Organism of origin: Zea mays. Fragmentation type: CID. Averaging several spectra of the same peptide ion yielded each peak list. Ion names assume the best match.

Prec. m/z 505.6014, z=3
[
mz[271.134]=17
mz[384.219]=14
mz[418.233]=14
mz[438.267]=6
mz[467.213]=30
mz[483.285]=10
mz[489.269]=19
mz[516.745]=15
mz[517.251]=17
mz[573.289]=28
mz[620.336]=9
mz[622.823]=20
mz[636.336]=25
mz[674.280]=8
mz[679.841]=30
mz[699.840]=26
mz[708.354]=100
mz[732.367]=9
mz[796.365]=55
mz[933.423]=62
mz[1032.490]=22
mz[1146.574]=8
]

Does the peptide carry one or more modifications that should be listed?
Yes. On the peptide: carbamidomethylation on C8.

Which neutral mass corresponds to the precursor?
1513.782 Da [(m/z − 1.00728) × 3].

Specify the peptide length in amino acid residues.
Its length is 14 residues.

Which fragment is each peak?
b3	271.134
int GNVL	384.219
y4	418.233
y8^2+	467.213
b5	483.285
y5	489.269
y9^2+	516.745
y9^2+ M+1	517.251
y10^2+	573.289
y11^2+	622.823
y6	636.336
y12^2+	679.841
y13-NH3^2+	699.840
y13^2+	708.354
y7	796.365
y8	933.423
y9	1032.490

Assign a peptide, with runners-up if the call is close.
{"VGNVLVHC[Carbamidomethyl]FAGVSR": "99%"}

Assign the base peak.
m/z 708.354 is due to y13^2+, that is, the last 13 residues (GNVLVHCFAGVSR), charge 2+.

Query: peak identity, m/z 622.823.
m/z 622.823 = y11^2+; the last 11 residues (VLVHCFAGVSR), charge 2+.